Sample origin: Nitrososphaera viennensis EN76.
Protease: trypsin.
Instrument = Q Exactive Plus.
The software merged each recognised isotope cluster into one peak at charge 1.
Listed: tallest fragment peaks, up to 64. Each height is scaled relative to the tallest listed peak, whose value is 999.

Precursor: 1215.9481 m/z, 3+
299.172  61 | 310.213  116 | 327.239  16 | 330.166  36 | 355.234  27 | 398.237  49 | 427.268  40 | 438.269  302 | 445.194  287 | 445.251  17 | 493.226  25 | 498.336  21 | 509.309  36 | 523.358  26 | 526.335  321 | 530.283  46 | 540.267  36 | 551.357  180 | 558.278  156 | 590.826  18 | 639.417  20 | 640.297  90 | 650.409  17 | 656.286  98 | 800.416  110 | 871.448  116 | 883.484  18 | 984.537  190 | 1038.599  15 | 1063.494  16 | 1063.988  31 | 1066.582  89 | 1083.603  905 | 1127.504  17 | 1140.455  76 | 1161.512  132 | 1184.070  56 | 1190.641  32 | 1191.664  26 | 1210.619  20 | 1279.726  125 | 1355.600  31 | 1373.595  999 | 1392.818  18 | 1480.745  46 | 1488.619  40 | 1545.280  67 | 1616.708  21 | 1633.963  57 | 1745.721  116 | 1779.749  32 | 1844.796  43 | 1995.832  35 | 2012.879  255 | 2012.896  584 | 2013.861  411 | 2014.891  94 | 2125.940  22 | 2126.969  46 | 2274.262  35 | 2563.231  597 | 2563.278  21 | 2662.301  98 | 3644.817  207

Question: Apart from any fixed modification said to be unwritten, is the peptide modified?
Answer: None.

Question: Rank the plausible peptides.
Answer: SLEDIKNALVPVIQLPAVEQDPDAYRDYGSDSK [very strong]

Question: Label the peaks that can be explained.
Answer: int(NAL) (299.172); int(LVP) (310.213); b3 (330.166); int(IQL) (355.234); int(NALV) (398.237); int(IKNA) (427.268); int(PVIQ) (438.269); b4 (445.194); y5 (493.226); a5 (530.283); b5-H2O (540.267); int(PVIQL) (551.357); b5 (558.278); b11++ (590.826); int(PAVEQD) (640.297); y6 (656.286); b7 (800.416); b8 (871.448); b9 (984.537); y19++ (1063.494); y19++ iso1 (1063.988); b10-NH3 (1066.582); b10 (1083.603); y20++ (1127.504); y10 (1161.512); y21++ (1184.070); b12 (1279.726); y12-H2O (1355.600); y12 (1373.595); b13 (1392.818); y27++ (1480.745); y13 (1488.619); y14 (1616.708); b15 (1633.963); y15 (1745.721); y16 (1844.796); y18-NH3 (1995.832); y18 (2012.879); y19 (2125.940); y23 (2563.231); y24 (2662.301)

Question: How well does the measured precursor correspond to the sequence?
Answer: Compared with the calculated m/z (1215.9476), the error amounts to +0.4 ppm.

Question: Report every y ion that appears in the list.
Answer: y5, y6, y10, y12, y13, y14, y15, y16, y18, y19, y20, y21, y23, y24 and y27.

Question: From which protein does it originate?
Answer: Putative ferredoxin-dependent sulfite reductase (sir, A0A060HMR1), residues 578 to 610.

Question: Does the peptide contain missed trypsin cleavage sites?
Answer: The missed-cleavage count is 2, with no cut after K6 and R26.